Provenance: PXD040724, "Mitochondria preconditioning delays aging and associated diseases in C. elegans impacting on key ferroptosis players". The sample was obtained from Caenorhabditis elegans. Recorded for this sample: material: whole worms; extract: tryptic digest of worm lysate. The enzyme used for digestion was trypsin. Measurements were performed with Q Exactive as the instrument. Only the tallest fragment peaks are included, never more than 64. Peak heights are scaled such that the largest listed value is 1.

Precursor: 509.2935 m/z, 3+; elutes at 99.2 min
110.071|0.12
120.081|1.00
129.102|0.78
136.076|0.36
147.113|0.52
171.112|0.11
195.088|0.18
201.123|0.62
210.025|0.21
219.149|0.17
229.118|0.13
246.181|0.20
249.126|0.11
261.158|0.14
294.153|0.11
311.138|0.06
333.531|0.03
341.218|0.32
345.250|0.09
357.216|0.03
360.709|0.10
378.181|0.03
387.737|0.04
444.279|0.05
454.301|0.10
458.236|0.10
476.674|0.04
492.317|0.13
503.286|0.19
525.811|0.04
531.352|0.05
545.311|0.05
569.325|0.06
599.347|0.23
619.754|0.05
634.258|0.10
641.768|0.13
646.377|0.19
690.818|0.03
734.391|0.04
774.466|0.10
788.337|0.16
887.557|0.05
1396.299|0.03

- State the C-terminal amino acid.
  Lysine (K).

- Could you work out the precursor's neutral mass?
  The value is 1524.859 Da, the product of (m/z − 1.00728) and 3.

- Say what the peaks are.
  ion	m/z
y1	147.113
y2	246.181
y5	531.352
y6	646.377
y7	774.466
y7++	387.737
y8	887.557
y8++	444.279
y9++	525.811
y10++	599.347
y1-H2O	129.102
b4-H2O	458.236
b6-H2O	734.391
precursor-H2O+++	503.286
internal TV	201.123
internal FY	311.138
internal LKD	357.216
F immonium	120.081
Y immonium	136.076

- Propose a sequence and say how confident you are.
  QTVFYLKDALTVK, 99%

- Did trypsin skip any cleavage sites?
  1, namely after K7.

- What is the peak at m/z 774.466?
  Ion y7 is the peak at m/z 774.466: the last 7 residues (KDALTVK), charge 1+.